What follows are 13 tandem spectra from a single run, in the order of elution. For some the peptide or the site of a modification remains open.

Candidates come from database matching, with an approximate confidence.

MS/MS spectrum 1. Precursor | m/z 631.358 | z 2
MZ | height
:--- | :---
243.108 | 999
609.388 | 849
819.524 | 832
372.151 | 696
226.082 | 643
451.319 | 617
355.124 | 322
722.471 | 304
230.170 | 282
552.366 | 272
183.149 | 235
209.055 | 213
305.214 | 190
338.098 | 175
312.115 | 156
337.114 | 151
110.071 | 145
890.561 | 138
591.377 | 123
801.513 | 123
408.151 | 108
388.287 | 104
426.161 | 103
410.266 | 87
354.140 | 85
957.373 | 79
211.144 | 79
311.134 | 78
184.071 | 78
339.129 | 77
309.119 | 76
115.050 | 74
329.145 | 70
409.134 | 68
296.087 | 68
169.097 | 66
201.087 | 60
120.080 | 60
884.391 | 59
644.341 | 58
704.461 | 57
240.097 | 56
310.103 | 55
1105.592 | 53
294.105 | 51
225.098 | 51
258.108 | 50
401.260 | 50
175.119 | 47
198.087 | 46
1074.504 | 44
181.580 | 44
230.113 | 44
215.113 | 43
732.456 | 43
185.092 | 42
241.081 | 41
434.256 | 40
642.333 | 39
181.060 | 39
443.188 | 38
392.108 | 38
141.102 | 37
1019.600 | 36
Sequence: NQEAPLGTK(tmtpro)
Confidence: confident
Close rivals: none in contention
Molecular formula: C48[13C]7H93N13[15N]2O18
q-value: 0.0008
Residues whose order the peaks leave open: N1-Q2
Interpreted peaks: 451.319: y1; 552.366: y2; 609.388: y3; 722.471: y4; 819.524: y5; 410.266: y5^2+; 890.561: y6; 1019.600: y7; 243.108: b2; 372.151: b3; 443.188: b4; 591.377: y3-18; 704.461: y4-18; 801.513: y5-18; 401.260: y5-18^2+; 225.098: b2-18; 226.082: b2-17; 354.140: b3-18; 355.124: b3-17; 426.161: b4-17; 215.113: a2; 141.102: int. AP-28; 169.097: int. AP; 183.149: int. PL-28; 201.087: int. EA; 211.144: int. PL; 230.113: int. QE-28; 240.097: int. QE-18; 258.108: int. QE; 311.134: int. QEA-18; 329.145: int. QEA; 305.214: cleaved tag

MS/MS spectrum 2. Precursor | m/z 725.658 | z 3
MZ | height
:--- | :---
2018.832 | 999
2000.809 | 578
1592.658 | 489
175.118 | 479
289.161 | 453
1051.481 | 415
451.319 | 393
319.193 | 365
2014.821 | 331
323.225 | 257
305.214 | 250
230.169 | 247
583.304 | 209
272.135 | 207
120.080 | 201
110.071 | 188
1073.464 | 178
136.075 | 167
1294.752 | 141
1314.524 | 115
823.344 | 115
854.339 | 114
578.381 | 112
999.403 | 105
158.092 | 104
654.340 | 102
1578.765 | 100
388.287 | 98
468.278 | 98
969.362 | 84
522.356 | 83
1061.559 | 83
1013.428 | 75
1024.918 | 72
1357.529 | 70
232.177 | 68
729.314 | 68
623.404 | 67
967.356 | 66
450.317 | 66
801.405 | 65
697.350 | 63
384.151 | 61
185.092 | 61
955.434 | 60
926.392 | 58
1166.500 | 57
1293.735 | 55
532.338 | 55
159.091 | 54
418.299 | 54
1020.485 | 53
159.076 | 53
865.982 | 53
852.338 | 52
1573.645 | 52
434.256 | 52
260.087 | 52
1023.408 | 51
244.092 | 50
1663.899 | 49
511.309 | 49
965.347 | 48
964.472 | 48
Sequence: (tmtpro)-YDAFGEDSSSAMGIENR with a sodium ion in place of a proton (+21.982 Da); the site is not settled
Confidence: probable
Close rivals: none in contention
Interpreted peaks: 175.118: y1; 289.161: y2; 1051.481: y10; 1166.500: y11; 1592.658: y15; 854.339: y16^2+; 468.278: b1; 583.304: b2; 654.340: b3; 801.405: b4; 158.092: y1-17; 272.135: y2-17; 1357.529: y13-17; 120.080: immonium F; 136.075: immonium Y; 305.214: cleaved tag

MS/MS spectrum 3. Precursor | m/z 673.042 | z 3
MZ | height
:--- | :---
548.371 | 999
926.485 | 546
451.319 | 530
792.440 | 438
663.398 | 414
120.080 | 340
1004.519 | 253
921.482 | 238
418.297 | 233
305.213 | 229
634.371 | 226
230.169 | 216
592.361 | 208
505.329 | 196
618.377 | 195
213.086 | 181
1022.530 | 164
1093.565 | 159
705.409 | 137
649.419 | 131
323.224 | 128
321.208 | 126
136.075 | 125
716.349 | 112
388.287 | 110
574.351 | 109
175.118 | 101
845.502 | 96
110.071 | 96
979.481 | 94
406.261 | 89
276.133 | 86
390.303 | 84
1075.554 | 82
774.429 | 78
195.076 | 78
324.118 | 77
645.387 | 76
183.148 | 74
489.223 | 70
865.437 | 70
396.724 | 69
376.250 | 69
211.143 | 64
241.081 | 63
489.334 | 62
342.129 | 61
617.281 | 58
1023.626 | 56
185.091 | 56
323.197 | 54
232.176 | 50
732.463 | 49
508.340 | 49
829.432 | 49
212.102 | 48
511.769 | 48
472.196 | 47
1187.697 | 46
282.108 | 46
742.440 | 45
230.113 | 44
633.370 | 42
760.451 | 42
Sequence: (tmtpro)-LSSAEETAFQTPK(tmtpro)
Confidence: confident
Close rivals: none in contention
Molecular formula: C77[13C]14H147N17[15N]4O29
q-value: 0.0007
Residues whose order the peaks leave open: F9-Q10
Interpreted peaks: 451.319: y1; 548.371: y2; 649.419: y3; 418.297: b1; 505.329: b2; 592.361: b3; 663.398: b4; 792.440: b5; 921.482: b6; 1022.530: b7; 1093.565: b8; 760.451: y4-17; 574.351: b3-18; 645.387: b4-18; 774.429: b5-18; 1004.519: b7-18; 1075.554: b8-18; 390.303: a1; 212.102: int. QT-18; 230.113: int. QT; 276.133: int. FQ; 120.080: immonium F; 305.213: cleaved tag

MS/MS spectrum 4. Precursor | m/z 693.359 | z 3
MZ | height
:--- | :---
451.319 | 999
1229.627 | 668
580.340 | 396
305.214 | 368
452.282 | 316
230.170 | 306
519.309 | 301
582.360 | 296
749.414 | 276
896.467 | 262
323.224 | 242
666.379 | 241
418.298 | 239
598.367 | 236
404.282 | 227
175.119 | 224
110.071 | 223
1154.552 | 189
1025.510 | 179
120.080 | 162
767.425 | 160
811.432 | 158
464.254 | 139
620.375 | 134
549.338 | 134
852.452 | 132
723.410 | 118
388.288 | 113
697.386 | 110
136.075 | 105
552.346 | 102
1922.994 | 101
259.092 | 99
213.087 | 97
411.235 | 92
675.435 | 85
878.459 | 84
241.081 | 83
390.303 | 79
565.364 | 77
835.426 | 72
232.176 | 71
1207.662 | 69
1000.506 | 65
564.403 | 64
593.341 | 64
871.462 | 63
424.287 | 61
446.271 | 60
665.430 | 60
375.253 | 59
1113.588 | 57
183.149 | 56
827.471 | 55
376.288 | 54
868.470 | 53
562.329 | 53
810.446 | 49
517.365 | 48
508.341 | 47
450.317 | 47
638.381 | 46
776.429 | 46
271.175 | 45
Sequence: (tmtpro)-VDFTEEEINN(deam)MK(tmtpro)
Confidence: confident
Close rivals: none in contention
Molecular formula: C78[13C]14H146N16[15N]4O31S
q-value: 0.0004
Residues whose order the peaks leave open: none
Interpreted peaks: 451.319: y1; 582.360: y2; 697.386: y3; 811.432: y4; 404.282: b1; 519.309: b2; 666.379: b3; 767.425: b4; 896.467: b5; 1025.510: b6; 1154.552: b7; 749.414: b4-18; 878.459: b5-18; 376.288: a1; 638.381: a3; 868.470: a5; 120.080: immonium F; 305.214: cleaved tag

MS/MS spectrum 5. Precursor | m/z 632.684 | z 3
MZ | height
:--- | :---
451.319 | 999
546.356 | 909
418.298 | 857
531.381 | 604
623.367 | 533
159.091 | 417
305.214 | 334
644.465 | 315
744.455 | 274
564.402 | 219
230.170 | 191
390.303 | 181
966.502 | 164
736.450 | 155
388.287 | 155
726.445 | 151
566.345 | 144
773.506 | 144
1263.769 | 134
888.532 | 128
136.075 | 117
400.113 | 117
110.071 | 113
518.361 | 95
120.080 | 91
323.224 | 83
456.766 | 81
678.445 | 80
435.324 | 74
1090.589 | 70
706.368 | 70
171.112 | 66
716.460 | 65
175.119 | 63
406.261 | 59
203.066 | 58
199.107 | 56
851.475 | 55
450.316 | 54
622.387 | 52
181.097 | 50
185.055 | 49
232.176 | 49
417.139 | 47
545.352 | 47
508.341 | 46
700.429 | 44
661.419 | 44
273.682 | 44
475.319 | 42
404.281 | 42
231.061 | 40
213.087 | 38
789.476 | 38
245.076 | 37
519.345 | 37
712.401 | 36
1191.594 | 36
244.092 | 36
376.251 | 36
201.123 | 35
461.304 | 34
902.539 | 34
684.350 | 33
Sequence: (tmtpro)-LQPTWN(deam)DLGDK(tmtpro)
Confidence: confident
Close rivals: none in contention
Molecular formula: C73[13C]14H136N16[15N]4O26
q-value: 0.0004
Residues whose order the peaks leave open: P3-T4
Interpreted peaks: 451.319: y1; 566.345: y2; 623.367: y3; 736.450: y4; 851.475: y5; 966.502: y6; 418.298: b1; 546.356: b2; 744.455: b4; 726.445: b4-18; 390.303: a1; 518.361: a2; 716.460: a4; 171.112: int. LG; 181.097: int. PT-18; 199.107: int. PT; 203.066: int. N(deam)D-28; 231.061: int. N(deam)D; 417.139: int. WN(deam)D; 159.091: immonium W; 305.214: cleaved tag

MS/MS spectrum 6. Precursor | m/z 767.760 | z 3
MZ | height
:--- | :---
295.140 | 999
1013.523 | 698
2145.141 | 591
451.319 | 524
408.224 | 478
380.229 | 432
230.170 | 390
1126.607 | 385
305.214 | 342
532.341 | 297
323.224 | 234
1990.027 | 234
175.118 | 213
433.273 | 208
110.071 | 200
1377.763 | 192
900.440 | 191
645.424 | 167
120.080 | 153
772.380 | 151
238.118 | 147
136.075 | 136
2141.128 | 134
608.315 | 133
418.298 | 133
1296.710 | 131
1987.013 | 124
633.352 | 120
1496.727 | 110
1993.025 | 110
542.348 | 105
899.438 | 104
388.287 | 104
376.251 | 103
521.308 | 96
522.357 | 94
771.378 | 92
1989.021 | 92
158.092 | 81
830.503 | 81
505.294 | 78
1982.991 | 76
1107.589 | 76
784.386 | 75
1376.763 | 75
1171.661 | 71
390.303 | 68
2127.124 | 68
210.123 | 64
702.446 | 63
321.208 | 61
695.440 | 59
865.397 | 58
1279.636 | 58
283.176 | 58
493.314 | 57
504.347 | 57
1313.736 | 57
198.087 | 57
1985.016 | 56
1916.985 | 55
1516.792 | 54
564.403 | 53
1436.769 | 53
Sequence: (tmtpro)-AEQINQAAGEASAVLAK(tmtpro), carrying a sodium ion in place of a proton (+21.982 Da) at an undetermined site
Confidence: possible
Close rivals: none in contention
Interpreted peaks: 451.319: y1; 522.357: y2; 1171.661: y9; 1313.736: y11; 376.251: b1; 505.294: b2; 633.352: b3; 1496.727: b12; 504.347: y2-18; 1296.710: y11-17; 305.214: cleaved tag

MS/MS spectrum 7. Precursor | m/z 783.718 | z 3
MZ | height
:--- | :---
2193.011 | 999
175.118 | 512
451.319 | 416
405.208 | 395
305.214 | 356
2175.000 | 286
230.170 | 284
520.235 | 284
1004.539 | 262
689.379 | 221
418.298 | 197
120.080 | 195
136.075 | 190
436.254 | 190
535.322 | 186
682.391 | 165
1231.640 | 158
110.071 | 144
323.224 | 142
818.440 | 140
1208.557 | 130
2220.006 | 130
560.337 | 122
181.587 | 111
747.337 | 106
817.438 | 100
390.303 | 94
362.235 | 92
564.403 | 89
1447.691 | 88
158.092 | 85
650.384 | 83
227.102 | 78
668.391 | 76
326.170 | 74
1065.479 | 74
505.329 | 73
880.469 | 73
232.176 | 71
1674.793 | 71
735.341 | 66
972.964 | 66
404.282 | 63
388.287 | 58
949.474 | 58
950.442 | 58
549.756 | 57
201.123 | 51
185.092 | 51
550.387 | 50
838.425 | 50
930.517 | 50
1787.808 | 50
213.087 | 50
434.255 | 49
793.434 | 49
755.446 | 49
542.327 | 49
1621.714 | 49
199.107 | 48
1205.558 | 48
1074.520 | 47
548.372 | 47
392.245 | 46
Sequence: (tmtpro)-ISYPDLEEVQTLDDTER, carrying a sodium ion in place of a proton (+21.982 Da) at an undetermined site
Confidence: probable
Close rivals: none in contention
Interpreted peaks: 175.118: y1; 405.208: y3; 520.235: y4; 1205.558: y10; 735.341: y12^2+; 418.298: b1; 505.329: b2; 668.391: b3; 880.469: b5; 158.092: y1-17; 650.384: b3-18; 390.303: a1; 326.170: int. PDL; 136.075: immonium Y; 305.214: cleaved tag

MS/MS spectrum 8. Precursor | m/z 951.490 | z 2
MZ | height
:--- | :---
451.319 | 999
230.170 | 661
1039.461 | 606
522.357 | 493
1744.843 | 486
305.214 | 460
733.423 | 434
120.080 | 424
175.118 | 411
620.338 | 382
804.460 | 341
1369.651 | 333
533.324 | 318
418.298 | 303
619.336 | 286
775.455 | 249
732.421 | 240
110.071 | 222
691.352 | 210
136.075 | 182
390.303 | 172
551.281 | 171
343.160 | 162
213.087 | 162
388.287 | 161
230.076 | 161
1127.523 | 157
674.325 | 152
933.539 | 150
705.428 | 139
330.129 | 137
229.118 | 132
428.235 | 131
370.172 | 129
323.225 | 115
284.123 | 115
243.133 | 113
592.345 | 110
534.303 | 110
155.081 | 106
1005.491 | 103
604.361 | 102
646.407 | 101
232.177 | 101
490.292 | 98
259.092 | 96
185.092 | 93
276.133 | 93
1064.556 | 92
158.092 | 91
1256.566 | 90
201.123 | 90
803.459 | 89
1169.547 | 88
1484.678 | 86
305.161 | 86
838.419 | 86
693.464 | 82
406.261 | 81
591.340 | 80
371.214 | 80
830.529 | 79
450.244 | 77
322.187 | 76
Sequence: (tmtpro)-LDLEAW(diox)FPGSGAFR
Confidence: probable
Close rivals: none in contention
Molecular formula: C82[13C]7H129N19[15N]2O25
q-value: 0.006
Residues whose order the peaks leave open: A5-W6, P8-S10, G11-A12
Interpreted peaks: 175.118: y1; 322.187: y2; 450.244: y4; 691.352: y7; 838.419: y8; 1127.523: y10; 1256.566: y11; 1369.651: y12; 1484.678: y13; 418.298: b1; 533.324: b2; 646.407: b3; 775.455: b4; 1064.556: b6; 158.092: y1-17; 305.161: y2-17; 674.325: y7-17; 1039.461: y9-17; 390.303: a1; 276.133: int. GAF; 370.172: int. PGSGA; 120.080: immonium F; 305.214: cleaved tag

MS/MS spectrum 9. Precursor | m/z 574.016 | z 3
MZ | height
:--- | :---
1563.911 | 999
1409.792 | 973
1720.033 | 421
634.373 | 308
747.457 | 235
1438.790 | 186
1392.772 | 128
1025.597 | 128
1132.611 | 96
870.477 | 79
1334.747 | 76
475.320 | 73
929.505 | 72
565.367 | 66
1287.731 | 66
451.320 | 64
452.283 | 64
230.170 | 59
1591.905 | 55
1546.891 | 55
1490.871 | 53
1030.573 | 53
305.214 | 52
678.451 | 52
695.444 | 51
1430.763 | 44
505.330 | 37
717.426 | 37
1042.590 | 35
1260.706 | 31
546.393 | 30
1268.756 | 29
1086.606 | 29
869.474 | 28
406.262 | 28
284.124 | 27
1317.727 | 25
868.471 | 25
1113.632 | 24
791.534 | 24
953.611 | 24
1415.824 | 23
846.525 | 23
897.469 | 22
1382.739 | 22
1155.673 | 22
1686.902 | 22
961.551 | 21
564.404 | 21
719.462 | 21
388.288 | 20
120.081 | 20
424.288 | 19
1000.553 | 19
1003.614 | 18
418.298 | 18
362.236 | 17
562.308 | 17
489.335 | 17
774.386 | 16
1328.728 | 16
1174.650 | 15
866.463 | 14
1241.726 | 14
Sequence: (tmtpro)-FLILPDMLK(tmtpro) + a sodium ion in place of a proton (+21.982 Da) (site open)
Confidence: possible
Close rivals: none in contention
Interpreted peaks: 451.320: y1; 564.404: y2; 695.444: y3; 929.505: y5; 1042.590: y6; 1155.673: y7; 1268.756: y8; 452.283: b1; 565.367: b2; 678.451: b3; 791.534: b4; 1025.597: b6; 546.393: y2-18; 424.288: a1; 1720.033: parent; 120.081: immonium F; 305.214: cleaved tag

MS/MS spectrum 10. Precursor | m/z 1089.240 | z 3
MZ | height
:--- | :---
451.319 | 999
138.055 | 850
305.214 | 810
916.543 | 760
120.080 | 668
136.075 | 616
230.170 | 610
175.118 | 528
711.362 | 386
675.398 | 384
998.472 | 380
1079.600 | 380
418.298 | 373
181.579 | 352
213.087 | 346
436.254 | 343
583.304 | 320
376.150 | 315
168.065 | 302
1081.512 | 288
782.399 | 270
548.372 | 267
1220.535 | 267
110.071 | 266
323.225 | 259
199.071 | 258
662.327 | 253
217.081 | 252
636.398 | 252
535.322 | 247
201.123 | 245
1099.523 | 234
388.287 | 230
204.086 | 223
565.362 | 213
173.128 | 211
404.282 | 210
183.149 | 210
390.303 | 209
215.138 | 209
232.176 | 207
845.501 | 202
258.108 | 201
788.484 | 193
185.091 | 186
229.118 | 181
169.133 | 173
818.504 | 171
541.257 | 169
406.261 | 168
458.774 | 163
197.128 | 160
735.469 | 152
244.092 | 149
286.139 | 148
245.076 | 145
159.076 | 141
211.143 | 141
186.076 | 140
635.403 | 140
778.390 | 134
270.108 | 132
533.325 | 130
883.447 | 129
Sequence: (tmtpro)-LQELGAYVDEELPDYIM(ox)VMVANK(tmtpro) selected as M+1
Confidence: possible
Close rivals: (tmtpro)-LQELGAYVDEELPDYIMVM(ox)VANK(tmtpro) selected as M+1 (unlikely)
Interpreted peaks (best match): 451.319: y1; 565.362: y2; 636.398: y3; 735.469: y4; 418.298: b1; 675.398: b3; 788.484: b4; 845.501: b5; 916.543: b6; 1079.600: b7; 390.303: a1; 376.150: int. PDY; 136.075: immonium Y; 305.214: cleaved tag

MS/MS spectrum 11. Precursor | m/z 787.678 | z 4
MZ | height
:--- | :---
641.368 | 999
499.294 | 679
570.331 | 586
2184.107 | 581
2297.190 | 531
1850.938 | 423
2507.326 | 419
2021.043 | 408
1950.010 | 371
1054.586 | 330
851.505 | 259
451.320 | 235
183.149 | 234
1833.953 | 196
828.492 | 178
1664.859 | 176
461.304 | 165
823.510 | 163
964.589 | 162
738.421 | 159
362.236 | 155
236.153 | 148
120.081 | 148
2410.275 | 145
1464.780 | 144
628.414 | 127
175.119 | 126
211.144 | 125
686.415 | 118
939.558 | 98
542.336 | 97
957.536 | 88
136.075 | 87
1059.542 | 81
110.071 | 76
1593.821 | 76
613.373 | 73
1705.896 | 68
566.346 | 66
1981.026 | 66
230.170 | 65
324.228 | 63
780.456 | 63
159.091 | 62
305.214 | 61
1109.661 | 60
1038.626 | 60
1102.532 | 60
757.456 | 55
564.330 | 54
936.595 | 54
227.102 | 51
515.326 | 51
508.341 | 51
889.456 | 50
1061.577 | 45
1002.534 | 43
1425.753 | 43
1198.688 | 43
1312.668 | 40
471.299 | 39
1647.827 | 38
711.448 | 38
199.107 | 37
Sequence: (tmtpro)-GHAAPILYAVWAEAGFLPEAELLNLR, carrying a sodium ion in place of a proton (+21.982 Da) at an undetermined site
Confidence: probable
Close rivals: none in contention
Interpreted peaks: 175.119: y1; 515.326: y4; 628.414: y5; 757.456: y6; 828.492: y7; 957.536: y8; 1054.586: y9; 1593.821: y14; 1664.859: y15; 1850.938: y16; 1950.010: y17; 2021.043: y18; 2184.107: y19; 2297.190: y20; 2410.275: y21; 2507.326: y22; 362.236: b1; 499.294: b2; 570.331: b3; 641.368: b4; 738.421: b5; 851.505: b6; 964.589: b7; 564.330: b8^2+; 1198.688: b9; 1705.896: b13; 1833.953: b15; 1981.026: b16; 1647.827: y15-17; 471.299: a2; 542.336: a3; 613.373: a4; 823.510: a6; 936.595: a7; 183.149: int. PI-28; 199.107: int. PE-28; 211.144: int. PI; 227.102: int. PE; 324.228: int. PIL; 110.071: immonium H; 120.081: immonium F; 136.075: immonium Y; 159.091: immonium W; 305.214: cleaved tag

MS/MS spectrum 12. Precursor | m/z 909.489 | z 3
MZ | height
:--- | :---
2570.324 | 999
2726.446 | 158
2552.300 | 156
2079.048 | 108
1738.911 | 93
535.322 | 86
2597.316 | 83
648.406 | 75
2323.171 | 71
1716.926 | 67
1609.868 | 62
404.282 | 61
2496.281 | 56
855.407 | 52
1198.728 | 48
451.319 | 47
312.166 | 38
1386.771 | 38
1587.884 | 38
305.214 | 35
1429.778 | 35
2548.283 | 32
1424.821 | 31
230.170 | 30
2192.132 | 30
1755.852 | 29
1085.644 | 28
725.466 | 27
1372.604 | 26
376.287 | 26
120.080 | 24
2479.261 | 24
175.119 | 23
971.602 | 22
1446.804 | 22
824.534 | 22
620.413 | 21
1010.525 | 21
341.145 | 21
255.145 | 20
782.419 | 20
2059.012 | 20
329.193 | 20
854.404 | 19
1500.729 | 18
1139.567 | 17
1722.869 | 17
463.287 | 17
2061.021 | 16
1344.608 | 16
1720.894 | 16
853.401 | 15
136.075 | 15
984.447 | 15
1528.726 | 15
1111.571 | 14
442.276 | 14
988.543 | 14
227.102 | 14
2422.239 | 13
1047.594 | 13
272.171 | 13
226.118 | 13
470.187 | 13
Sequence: (tmtpro)-VMIPQDEYPEINFVGLLIGPR and a sodium ion in place of a proton (+21.982 Da), position not fixed by the fragments
Confidence: probable
Close rivals: none in contention
Interpreted peaks: 175.119: y1; 272.171: y2; 329.193: y3; 442.276: y4; 725.466: y7; 824.534: y8; 971.602: y9; 1085.644: y10; 1198.728: y11; 1424.821: y13; 1587.884: y14; 1738.911: y15; 2079.048: y18; 2192.132: y19; 2323.171: y20; 404.282: b1; 535.322: b2; 648.406: b3; 988.543: b6; 1139.567: b7; 1528.726: b10; 1755.852: b12; 2059.012: b15; 255.145: y2-17; 312.166: y3-17; 1720.894: y15-18; 2061.021: y18-18; 376.287: a1; 620.413: a3; 1111.571: a7; 1500.729: a10; 2726.446: parent; 341.145: int. PQD; 120.080: immonium F; 136.075: immonium Y; 305.214: cleaved tag

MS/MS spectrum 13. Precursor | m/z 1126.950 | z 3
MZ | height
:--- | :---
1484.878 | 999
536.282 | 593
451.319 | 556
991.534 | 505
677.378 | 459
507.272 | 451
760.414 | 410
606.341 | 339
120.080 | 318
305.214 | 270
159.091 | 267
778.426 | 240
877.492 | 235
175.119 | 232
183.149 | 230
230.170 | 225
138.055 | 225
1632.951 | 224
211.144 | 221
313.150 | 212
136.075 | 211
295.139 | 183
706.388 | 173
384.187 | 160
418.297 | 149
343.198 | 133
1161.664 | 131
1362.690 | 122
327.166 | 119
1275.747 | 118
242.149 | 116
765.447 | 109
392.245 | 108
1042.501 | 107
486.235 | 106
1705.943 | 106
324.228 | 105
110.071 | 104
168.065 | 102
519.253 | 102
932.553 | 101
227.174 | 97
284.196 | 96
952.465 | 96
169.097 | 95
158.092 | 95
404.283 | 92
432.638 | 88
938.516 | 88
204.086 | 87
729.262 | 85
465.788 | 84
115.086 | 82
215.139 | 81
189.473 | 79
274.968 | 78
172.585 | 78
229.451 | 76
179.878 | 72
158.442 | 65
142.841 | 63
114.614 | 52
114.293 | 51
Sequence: (tmtpro)-SDVATVNWNAPSQAFPLITQLLGLPTYR selected as M+2
Confidence: confident
Close rivals: none in contention
Molecular formula: C149[13C]7H243N37[15N]2O44
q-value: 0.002
Residues whose order the peaks leave open: W8-A10, P11-F15, P16-I18, T19-Q20, G23-L24, P25-Y27
Interpreted peaks: 175.119: y1; 536.282: y4; 706.388: y6; 932.553: y8; 1161.664: y10; 1484.878: y13; 392.245: b1; 507.272: b2; 606.341: b3; 677.378: b4; 778.426: b5; 877.492: b6; 991.534: b7; 1362.690: b10; 158.092: y1-17; 519.253: y4-17; 760.414: b5-18; 169.097: int. AP; 183.149: int. PL-28; 211.144: int. PL; 215.139: int. IT; 227.174: int. LI; 242.149: int. QL; 284.196: int. LLG; 295.139: int. PSQ-18; 313.150: int. PSQ; 324.228: int. PLI; 343.198: int. ITQ; 384.187: int. APSQ; 120.080: immonium F; 136.075: immonium Y; 159.091: immonium W; 305.214: cleaved tag

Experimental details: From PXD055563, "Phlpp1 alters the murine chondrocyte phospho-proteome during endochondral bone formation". The sample was sourced from Mus musculus. Sample conditions: material: chondrocytes; extract: total protein (unenriched); fraction: 03. Digested with trypsin. Recorded on Orbitrap Fusion Lumos.